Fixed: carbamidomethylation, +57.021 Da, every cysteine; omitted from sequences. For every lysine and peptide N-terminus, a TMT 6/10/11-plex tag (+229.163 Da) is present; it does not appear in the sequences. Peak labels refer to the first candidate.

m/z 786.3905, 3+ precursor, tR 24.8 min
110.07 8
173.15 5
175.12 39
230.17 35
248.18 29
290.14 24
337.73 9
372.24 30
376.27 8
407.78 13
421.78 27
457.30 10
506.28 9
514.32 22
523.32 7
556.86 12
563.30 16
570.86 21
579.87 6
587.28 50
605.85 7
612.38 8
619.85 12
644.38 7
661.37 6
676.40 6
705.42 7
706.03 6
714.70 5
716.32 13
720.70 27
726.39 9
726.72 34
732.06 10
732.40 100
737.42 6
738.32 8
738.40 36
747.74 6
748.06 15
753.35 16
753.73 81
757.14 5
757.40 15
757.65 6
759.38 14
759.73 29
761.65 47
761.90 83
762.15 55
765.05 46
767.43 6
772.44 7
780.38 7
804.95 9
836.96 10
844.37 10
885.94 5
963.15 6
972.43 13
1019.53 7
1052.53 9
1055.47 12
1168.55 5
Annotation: precursor-H3PO4^3 at 753.73; y5 at 587.28; precursor-CH4SO^3 at 765.05; y1 at 175.12; cleaved tag at 230.17; b3-H3PO4^2 at 372.24; b4-H3PO4^2 at 421.78; y2 at 290.14; b6-H3PO4^2 at 514.32; b7-H3PO4^2 at 570.86; b6^2 at 563.30; b9^2 at 757.40; y6 at 716.32; y8 at 972.43; b7^2 at 619.85; y9-CH4SO at 1055.47; b11-H3PO4^2 at 836.96; b5-H3PO4^2 at 457.30; y7 at 844.37; b5^2 at 506.28; b2^2 at 337.73; precursor-H2O^3 at 780.38; b8-H3PO4^2 at 644.38; b10-H3PO4^2 at 772.44; y10-CH4SO at 1168.55; b11^2 at 885.94
Rank 1: SKS(+79.97)VANLM(+15.99)QQEPAEDR
ID confidence: 80%
Could also be: S(+79.97)KSVANLM(+15.99)QQEPAEDR, probability 15%
Positional isomers that this scan does not fully resolve.
Organism: Danio rerio
Neutral mass: 2356.150 Da

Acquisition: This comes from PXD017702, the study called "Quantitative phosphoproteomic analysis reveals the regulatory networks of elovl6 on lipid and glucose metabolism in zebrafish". The sample was obtained from Danio rerio. Recorded for this sample: material: liver; extract: IMAC phosphopeptide enrichment; tmt mix: wild type and elovl6 knockout livers. Digestion of the proteins employed trypsin. The mass spectrometer used was Q Exactive Plus, with HCD as the fragmentation method.